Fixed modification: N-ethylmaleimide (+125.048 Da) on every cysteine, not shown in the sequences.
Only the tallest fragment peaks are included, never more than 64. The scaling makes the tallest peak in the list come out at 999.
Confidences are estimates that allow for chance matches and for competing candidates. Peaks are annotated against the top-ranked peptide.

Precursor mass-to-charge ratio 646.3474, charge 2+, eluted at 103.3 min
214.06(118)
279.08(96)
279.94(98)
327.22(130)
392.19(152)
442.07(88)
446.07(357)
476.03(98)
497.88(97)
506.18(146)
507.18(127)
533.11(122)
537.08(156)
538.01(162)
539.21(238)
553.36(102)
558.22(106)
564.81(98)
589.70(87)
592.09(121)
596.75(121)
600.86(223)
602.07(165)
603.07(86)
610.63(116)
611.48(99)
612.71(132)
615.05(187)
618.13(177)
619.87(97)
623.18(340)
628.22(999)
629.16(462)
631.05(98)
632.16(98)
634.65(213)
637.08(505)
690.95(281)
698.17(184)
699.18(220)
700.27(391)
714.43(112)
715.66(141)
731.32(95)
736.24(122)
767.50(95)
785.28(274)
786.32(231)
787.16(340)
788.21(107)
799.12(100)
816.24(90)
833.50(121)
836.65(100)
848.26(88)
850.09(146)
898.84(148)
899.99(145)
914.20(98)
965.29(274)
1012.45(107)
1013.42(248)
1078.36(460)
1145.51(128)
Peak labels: 214.06 = b2 | 327.22 = b3 | 442.07 = b4 | 476.03 = y4 | 538.01 = b5-H2O | 596.75 = y10(2+) | 623.18 = y5 | 637.08 = precursor-H2O(2+) | 736.24 = y6 | 816.24 = b7 | 914.20 = b8-NH3 | 965.29 = y8 | 1078.36 = y9 | 1145.51 = b10
Hits:
#1 VNLDNLFDTLK, probability 0.99
Modified residues: none | Theoretical neutral mass: 1290.6820 Da | Explained intensity: 23%

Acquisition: Protease for the digest: trypsin. MS instrument: Orbitrap Fusion Lumos | fragmentation: CID. Low-resolution MS/MS; allow 0.5 m/z on fragment masses.